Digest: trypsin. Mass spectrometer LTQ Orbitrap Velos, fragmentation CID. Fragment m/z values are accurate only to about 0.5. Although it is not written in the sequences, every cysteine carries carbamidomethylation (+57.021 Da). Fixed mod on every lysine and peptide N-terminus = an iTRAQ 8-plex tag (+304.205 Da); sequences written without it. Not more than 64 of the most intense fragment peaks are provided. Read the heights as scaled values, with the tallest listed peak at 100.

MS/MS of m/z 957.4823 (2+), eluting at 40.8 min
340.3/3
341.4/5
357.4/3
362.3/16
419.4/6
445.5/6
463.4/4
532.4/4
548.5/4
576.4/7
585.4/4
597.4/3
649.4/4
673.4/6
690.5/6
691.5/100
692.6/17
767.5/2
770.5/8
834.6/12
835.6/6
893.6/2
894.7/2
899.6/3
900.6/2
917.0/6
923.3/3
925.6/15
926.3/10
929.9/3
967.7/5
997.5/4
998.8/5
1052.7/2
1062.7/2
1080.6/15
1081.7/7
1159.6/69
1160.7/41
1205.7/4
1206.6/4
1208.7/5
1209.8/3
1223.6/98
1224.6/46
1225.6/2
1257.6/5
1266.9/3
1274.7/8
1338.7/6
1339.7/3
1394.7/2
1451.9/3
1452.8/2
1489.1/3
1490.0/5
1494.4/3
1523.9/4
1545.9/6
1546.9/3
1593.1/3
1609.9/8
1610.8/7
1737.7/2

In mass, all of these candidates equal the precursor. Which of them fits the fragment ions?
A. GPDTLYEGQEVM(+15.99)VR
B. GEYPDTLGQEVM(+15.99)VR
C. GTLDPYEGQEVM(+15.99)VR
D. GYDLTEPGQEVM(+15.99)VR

Best fit: C
Matches (b and y ions) = 5 for A, 6 for B, 11 for C and 6 for D.

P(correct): 0.95
Annotation:
- b1, 362.3
- b2-H2O, 445.5
- b2, 463.4
- a3, 548.5
- b3, 576.4
- y5, 649.4
- b4-H2O, 673.4
- b4, 691.5
- b4 13C, 692.6
- b5-H2O, 770.5
- y7, 834.6
- y7 13C, 835.6
- a7, 1052.7
- b7-H2O, 1062.7
- b7, 1080.6
- b7 13C, 1081.7
- y10-H2O, 1205.7
- y10, 1223.6
- y10 13C, 1224.6
- y11, 1338.7
- y11 13C, 1339.7
- b10, 1394.7
- y12, 1451.9
- y12 13C, 1452.8